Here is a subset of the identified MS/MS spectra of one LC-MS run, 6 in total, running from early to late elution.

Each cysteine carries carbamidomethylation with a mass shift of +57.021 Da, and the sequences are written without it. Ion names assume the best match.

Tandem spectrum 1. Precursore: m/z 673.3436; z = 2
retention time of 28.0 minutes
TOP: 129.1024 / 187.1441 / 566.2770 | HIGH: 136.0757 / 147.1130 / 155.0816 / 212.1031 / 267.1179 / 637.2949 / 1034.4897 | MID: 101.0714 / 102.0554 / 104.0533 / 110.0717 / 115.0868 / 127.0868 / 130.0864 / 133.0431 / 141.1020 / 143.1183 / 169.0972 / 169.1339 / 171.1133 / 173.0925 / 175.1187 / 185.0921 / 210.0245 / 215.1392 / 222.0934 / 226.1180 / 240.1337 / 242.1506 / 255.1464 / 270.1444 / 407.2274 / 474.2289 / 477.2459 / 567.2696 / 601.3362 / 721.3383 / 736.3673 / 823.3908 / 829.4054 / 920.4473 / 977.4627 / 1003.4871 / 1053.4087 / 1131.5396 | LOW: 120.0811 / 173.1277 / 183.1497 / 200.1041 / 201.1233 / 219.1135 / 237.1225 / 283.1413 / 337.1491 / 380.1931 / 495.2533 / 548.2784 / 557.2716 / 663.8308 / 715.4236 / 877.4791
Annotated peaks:
y1 +K: 147.1130
y6: 637.2949
y7 +V: 736.3673
y8 +S: 823.3908
y9 +P: 920.4473
y10 +G: 977.4627
y11 +G: 1034.4897
y12 +P: 1131.5396
y12++: 566.2770
b2 +TI: 215.1392
y1-H2O: 129.1024
y1-NH3: 130.0864
y2-NH3: 201.1233
y12-H2O++: 557.2716
a2: 187.1441
internal PGG: 212.1031
internal PGGPSV: 495.2533
immonium C(cam): 133.0431
Potential peptides:
  TIPGGPSVACSTAK (99%)
Mods: only the fixed ones
Order taken from the database: T1-I2, A9-A13

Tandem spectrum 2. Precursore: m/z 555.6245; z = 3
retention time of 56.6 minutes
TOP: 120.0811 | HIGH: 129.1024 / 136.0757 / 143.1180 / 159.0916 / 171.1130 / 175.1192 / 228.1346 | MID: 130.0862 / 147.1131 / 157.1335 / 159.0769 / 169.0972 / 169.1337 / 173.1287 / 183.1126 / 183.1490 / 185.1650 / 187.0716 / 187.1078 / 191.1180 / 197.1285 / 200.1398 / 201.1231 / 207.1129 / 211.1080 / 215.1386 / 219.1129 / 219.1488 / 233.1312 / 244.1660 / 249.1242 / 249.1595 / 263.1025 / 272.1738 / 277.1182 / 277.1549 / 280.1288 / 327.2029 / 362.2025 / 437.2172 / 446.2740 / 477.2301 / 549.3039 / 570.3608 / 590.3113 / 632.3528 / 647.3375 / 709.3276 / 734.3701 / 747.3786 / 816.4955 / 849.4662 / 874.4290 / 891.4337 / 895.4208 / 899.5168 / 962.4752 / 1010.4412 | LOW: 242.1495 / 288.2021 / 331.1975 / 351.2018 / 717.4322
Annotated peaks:
y1 +K: 147.1131
y3 +NT: 362.2025
y4 +D: 477.2301
y5 +I: 590.3113
y6 +G: 647.3375
y7 +S: 734.3701
b2 +AV: 171.1130
y1-H2O: 129.1024
y1-NH3: 130.0862
y9-H2O: 874.4290
a2: 143.1180
internal VVQ: 327.2029
immonium F: 120.0811
Potential peptides:
  AVVQVFEGTSGIDNTK (90%)
Mods: none
Order taken from the database: A1-V2, V3-T9, N14-T15

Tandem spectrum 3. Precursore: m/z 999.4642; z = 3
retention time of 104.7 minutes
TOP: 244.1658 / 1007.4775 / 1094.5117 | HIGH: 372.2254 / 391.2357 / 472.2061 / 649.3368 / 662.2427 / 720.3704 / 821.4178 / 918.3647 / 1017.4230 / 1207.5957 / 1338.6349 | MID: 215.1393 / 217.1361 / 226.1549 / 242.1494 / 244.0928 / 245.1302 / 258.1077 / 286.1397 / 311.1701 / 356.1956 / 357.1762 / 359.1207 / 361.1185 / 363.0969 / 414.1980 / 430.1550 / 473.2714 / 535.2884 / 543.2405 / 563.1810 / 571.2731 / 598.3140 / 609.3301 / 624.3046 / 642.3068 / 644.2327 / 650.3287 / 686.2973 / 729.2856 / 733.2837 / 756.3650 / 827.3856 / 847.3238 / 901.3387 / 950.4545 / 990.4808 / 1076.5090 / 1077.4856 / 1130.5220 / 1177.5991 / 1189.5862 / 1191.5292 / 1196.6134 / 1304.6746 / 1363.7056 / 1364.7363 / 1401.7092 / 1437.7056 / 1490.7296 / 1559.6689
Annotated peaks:
y2 +PK: 244.1658
y3 +F: 391.2357
y5 +GS: 535.2884
y6 +N: 649.3368
y7 +A: 720.3704
y8 +T: 821.4178
y9 +E: 950.4545
y10 +G: 1007.4775
y11 +S: 1094.5117
y12 +L: 1207.5957
y13 +M: 1338.6349
y14 +V: 1437.7056
y20++: 990.4808
b3 +AEC: 361.1185
b5 +SD: 563.1810
b6 +V: 662.2427
b7 +A: 733.2837
b8 +N: 847.3238
b9 +A: 918.3647
b10 +V: 1017.4230
b11 +L: 1130.5220
b16: 1559.6689
y2-H2O: 226.1549
y11-H2O: 1076.5090
y11-NH3: 1077.4856
y12-H2O: 1189.5862
y15-H2O: 1490.7296
b6-H2O: 644.2327
b9-NH3: 901.3387
internal ML-CO: 217.1361
internal DGA: 244.0928
internal ML: 245.1302
internal ADA: 258.1077
internal DVA: 286.1397
internal VANA: 356.1956
internal LDGA: 357.1762
internal DGAD: 359.1207
internal CSD: 363.0969
Potential peptides:
  AECSDVANAVLDGADAVMLSGETANGSFPK (99%)
Mods: only the fixed ones
Order taken from the database: A1-C3, S4-D5, D12-A16, G26-S27, P29-K30

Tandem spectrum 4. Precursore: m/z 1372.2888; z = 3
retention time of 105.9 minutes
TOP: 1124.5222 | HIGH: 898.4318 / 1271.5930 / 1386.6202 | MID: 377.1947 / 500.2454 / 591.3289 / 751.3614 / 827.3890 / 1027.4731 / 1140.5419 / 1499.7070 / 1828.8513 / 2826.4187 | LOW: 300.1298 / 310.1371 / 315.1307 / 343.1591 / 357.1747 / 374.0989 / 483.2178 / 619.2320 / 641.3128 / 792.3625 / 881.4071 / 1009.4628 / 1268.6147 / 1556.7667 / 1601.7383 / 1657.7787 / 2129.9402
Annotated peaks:
y3 +MAR: 377.1947
y5 +TL: 591.3289
y6 +C: 751.3614
y9 +PEF: 1124.5222
y10 +F: 1271.5930
y11 +D: 1386.6202
y12 +I: 1499.7070
y14 +GT: 1657.7787
y16 +GN: 1828.8513
y19 +DAD: 2129.9402
b5: 500.2454
b8 +PTE: 827.3890
b9 +A: 898.4318
b10 +E: 1027.4731
b11 +L: 1140.5419
b12 +Q: 1268.6147
y13-NH3++: 792.3625
b5-NH3: 483.2178
b9-NH3: 881.4071
b10-H2O: 1009.4628
internal GQN: 300.1298
internal NEV: 343.1591
internal LQD: 357.1747
internal PTEAEL: 641.3128
Potential peptides:
  SLGQNPTEAELQDM(ox)INEVDADGNGTIDFPEFCTLMAR (90%)
Mods: oxidation on M14
Order taken from the database: S1-N5, P6-E8, D13-V18, D19-D21, G22-N23, G24-T25, P29-F31, T33-L34, M35-R37

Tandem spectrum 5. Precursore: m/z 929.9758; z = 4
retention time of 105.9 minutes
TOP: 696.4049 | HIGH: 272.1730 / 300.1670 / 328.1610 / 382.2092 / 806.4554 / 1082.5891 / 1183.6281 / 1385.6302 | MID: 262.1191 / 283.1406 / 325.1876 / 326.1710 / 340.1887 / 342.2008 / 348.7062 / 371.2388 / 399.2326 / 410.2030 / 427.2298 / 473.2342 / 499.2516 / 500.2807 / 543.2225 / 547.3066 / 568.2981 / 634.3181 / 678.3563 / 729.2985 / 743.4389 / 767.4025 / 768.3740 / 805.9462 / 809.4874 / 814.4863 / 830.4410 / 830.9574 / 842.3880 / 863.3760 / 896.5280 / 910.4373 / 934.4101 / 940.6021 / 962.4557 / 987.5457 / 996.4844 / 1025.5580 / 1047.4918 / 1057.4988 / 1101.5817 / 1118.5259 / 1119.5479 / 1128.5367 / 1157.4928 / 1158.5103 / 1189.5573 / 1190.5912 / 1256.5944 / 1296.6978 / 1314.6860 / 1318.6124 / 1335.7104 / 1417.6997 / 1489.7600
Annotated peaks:
y2 +PR: 272.1730
y3 +V: 371.2388
y4 +E: 500.2807
y6 +PV: 696.4049
y6++: 348.7062
y7 +L: 809.4874
y8 +S: 896.5280
y9 +E: 1025.5580
y10 +G: 1082.5891
y11 +T: 1183.6281
y12 +L: 1296.6978
b4: 328.1610
b5 +V: 427.2298
y6-NH3++: 340.1887
b5-NH3: 410.2030
a4: 300.1670
a5: 399.2326
internal PVE: 326.1710
internal PADCV: 543.2225
internal PLEID: 568.2981
internal PADCVW: 729.2985
Potential peptides:
  GGNVVPADCVWLGEEPLEIDQAALTGESLPVEVPR (90%)
Mods: only the fixed ones
Order taken from the database: G1-V4, P6-A23, P30-V31, P34-R35

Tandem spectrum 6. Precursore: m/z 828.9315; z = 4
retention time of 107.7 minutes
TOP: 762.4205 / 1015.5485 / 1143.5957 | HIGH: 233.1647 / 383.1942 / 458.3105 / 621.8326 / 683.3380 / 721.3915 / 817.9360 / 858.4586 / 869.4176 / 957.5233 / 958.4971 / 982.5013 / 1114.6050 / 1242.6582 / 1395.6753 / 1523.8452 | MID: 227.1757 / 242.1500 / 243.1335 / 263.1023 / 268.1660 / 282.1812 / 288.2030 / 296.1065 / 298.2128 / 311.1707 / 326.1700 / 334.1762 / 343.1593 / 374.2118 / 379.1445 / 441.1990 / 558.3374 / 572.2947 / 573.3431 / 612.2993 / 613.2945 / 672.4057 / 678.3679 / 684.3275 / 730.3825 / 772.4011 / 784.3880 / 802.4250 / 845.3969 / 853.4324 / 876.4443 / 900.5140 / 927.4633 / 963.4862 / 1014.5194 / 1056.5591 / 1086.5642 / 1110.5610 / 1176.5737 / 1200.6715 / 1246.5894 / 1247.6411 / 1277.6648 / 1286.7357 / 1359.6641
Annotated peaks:
y3 +AQR: 374.2118
y5 +AI: 558.3374
y6 +Y: 721.3915
y7 +H: 858.4586
y8 +V: 957.5233
y9 +E: 1086.5642
y10 +G: 1143.5957
y10++: 572.2947
y11 +V: 1242.6582
y11++: 621.8326
y12++ +I: 678.3679
y14 +PA: 1523.8452
y14++: 762.4205
b3 +GIY: 334.1762
y15-NH3++: 817.9360
b11-H2O: 1110.5610
internal PAV: 268.1660
internal PAI: 282.1812
internal DPL: 326.1700
internal PAVD: 383.1942
internal DPLD: 441.1990
Potential peptides:
  GIYPAVDPLDSTSTMLQPAIVGEVHYAIAQR (90%)
Mods: none
Order taken from the database: G1-Y3, P4-Q17, P18-A19, A27-I28, A29-R31

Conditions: Sample from Phaeocystis antarctica. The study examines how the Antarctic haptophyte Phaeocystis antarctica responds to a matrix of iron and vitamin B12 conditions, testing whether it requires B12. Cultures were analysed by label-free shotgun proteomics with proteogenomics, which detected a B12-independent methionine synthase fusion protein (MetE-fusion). Peptides were generated by digestion with trypsin. Spectra from Q Exactive.